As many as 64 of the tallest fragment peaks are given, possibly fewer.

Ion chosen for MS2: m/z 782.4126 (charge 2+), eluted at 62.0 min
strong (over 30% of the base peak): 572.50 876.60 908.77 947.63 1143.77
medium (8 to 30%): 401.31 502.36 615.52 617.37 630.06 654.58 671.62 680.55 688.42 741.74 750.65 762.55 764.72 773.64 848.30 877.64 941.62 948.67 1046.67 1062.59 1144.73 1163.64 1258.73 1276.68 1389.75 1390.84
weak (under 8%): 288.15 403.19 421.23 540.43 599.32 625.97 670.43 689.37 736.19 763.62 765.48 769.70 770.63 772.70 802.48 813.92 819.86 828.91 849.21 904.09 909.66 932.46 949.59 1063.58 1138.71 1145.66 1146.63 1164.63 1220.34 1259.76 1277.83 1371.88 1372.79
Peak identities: 401.31 is y3 +LIR | 502.36 is y4 +T | 615.52 is y5 +L | 762.55 is y6 +M(+15.99) | 876.60 is y7 +N | 947.63 is y8 +A | 1046.67 is y9 +V | 1143.77 is y10 +P | 572.50 is y10++ | 1258.73 is y11 +D | 630.06 is y11++ | 680.55 is y12++ +T | 421.23 is b4 | 617.37 is b6 +PV | 688.42 is b7 +A | 802.48 is b8 +N | 1062.59 is b10 +M(+15.99)L | 1163.64 is b11 +T | 1276.68 is b12 +L | 1389.75 is b13 +I | 671.62 is y12-H2O++ | 403.19 is b4-H2O | 599.32 is b6-H2O | 670.43 is b7-H2O | 932.46 is b9-NH3 | 1371.88 is b13-H2O | 773.64 is prec-H2O++ | 689.37 is b7 13C | 763.62 is y6 13C | 877.64 is y7 13C | 948.67 is y8 13C | 1063.58 is b10 13C | 1144.73 is y10 13C | 1164.63 is b11 13C | 1277.83 is b12 13C | 1390.84 is b13 13C
Rank 1: GFTDPVANM(+15.99)LTLIR (prob. 99%)
Monoisotopic mass: 1562.8127 Da
Mass error: -1.3 ppm
Share of listed intensity explained: 72%
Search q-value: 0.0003
Order not fixed by the main ion series: G1-F2

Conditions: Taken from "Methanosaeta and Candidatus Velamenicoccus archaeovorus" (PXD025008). Recorded for this sample: run type: fraction series; organism: Methanosaeta and Candidatus Velamenicoccus archaeovorus (enrichment culture); material: cells; medium: methanogenic medium with limonene as carbon source; fraction: gel slice 10. Enzymatic digestion was performed using trypsin. Fragmentation was carried out by CID, with LTQ Orbitrap Velos as the instrument. Fragment tolerance: 0.5 m/z.